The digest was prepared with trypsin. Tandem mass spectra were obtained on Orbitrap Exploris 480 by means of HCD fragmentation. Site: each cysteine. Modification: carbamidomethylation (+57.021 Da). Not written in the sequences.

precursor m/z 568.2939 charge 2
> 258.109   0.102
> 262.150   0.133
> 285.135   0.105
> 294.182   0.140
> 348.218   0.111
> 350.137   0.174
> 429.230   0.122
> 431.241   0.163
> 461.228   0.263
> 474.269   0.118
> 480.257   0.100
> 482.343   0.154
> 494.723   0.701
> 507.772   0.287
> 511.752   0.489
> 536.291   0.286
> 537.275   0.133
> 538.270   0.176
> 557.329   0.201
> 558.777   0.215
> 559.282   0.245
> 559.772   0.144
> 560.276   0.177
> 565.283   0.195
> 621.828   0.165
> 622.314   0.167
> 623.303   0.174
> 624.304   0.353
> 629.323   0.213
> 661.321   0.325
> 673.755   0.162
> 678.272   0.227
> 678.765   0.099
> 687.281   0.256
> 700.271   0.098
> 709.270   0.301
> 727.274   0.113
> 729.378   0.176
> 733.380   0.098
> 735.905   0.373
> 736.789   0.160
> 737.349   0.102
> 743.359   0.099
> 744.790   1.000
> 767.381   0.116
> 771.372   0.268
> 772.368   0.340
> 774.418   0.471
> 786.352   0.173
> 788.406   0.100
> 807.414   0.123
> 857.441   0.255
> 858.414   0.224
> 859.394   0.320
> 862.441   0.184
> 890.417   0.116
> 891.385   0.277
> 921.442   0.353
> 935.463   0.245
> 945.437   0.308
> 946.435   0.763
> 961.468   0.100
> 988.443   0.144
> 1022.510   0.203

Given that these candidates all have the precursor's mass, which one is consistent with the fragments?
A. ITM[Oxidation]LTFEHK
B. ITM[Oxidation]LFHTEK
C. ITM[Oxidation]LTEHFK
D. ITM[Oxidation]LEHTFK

Option C. b and y ions matched to peaks: 7 for A, 6 for B, 9 for C and 7 for D.

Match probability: 0.99
Peaks accounted for:
y2	294.182
y3	431.241
y4	560.276
y5	661.321
y6	774.418
y7	921.442
y7 2+	461.228
y8	1022.510
y8 2+	511.752
y7-CH4SO 2+	429.230
precursor-CH4SO 2+	536.291
precursor-H2O 2+	559.282
precursor-NH3 2+	559.772